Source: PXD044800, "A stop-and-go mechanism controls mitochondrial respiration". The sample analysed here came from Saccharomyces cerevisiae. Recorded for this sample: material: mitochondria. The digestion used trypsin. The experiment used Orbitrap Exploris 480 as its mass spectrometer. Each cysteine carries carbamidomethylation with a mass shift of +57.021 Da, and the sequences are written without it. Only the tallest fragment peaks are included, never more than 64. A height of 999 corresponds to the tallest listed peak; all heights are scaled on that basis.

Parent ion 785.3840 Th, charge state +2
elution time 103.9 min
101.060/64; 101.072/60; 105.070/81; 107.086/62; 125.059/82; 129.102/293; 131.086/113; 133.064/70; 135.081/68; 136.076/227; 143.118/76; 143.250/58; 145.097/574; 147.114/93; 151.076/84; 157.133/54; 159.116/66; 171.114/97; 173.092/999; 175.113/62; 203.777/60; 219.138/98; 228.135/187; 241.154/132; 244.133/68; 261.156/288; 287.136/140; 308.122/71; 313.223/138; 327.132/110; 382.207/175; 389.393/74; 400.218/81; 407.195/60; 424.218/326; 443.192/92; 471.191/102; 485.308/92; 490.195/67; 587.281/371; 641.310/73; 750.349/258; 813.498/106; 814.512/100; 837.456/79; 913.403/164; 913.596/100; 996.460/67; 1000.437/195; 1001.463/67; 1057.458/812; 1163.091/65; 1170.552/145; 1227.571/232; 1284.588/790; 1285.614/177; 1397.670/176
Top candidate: TALGGLGSYYYYNK (99%)
Modified residues: none; Chemical formula: C74H104N16O22; Explained intensity: 72%; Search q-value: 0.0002; Protein match: TMEM14 protein homolog YJR085C (YJR085C, P47131); Observed mass: 1568.753 Da; Specificity: one end was not made by the enzyme; Residues whose order the peaks leave open: T1-A2
Matched peaks:
101.060/64 (none); 101.072/60 (none); 105.070/81 (none); 107.086/62 (none); 125.059/82 (none); 129.102/293 (y1-H2O); 131.086/113 (none); 133.064/70 (none); 135.081/68 (none); 136.076/227 (immonium Y); 143.118/76 (int(LG-CO)); 143.250/58 (none); 145.097/574 (a2); 147.114/93 (y1); 151.076/84 (none); 157.133/54 (none); 159.116/66 (none); 171.114/97 (int(LG)); 173.092/999 (b2); 175.113/62 (none); 203.777/60 (none); 219.138/98 (none); 228.135/187 (int(LGG)); 241.154/132 (none); 244.133/68 (y2-NH3); 261.156/288 (y2); 287.136/140 (none); 308.122/71 (int(GSY)); 313.223/138 (none); 327.132/110 (int(YY)); 382.207/175 (b5-H2O); 389.393/74 (none); 400.218/81 (b5); 407.195/60 (y3-NH3); 424.218/326 (y3); 443.192/92 (none); 471.191/102 (none); 485.308/92 (none); 490.195/67 (int(YYY)); 587.281/371 (y4); 641.310/73 (none); 750.349/258 (y5); 813.498/106 (none); 814.512/100 (none); 837.456/79 (none); 913.403/164 (y6); 913.596/100 (none); 996.460/67 (none); 1000.437/195 (y7); 1001.463/67 (none); 1057.458/812 (y8); 1163.091/65 (none); 1170.552/145 (y9); 1227.571/232 (y10); 1284.588/790 (y11); 1285.614/177 (none); 1397.670/176 (y12)